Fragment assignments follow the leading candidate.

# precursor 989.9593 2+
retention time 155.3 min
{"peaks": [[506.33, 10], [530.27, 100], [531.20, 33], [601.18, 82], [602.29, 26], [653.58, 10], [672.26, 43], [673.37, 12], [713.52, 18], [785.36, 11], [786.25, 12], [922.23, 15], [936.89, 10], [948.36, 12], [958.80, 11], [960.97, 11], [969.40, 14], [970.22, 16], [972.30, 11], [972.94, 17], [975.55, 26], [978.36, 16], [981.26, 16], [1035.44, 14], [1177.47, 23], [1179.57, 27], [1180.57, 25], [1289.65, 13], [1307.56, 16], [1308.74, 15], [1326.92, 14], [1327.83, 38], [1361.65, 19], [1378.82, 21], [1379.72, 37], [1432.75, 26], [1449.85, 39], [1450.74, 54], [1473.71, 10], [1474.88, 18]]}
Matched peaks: 506.33 (b4), 530.27 (y5), 531.20 (y5+i), 601.18 (y6), 602.29 (y6+i), 672.26 (y7), 673.37 (y7+i), 785.36 (y8), 948.36 (y9), 981.26 (prec-H2O^2), 1035.44 (y10), 1179.57 (y12), 1180.57 (y12+i), 1289.65 (b11-H2O), 1307.56 (b11), 1308.74 (b11+i), 1378.82 (b12), 1449.85 (b13), 1473.71 (y14)
Assignment: DFGWFFGSSYLAAPNGSR (99%)
Modifications: none; Matched intensity: 56%; Cleavages seen: 8 of 17; Observed mass: 1977.904 Da; Order not fixed by the main ion series: D1-W4, G7-S8, P14-R18

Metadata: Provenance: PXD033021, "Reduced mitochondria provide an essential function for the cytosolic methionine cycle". The material is from Paratrimastix pyriformis. Sample details: material: cells; tmt channels: differential centrifugation subcellular fractions (LOPIT). Digestion enzyme: trypsin. Data were collected with CID fragmentation on Orbitrap Fusion. MS2 resolution: low (0.5 m/z tolerance).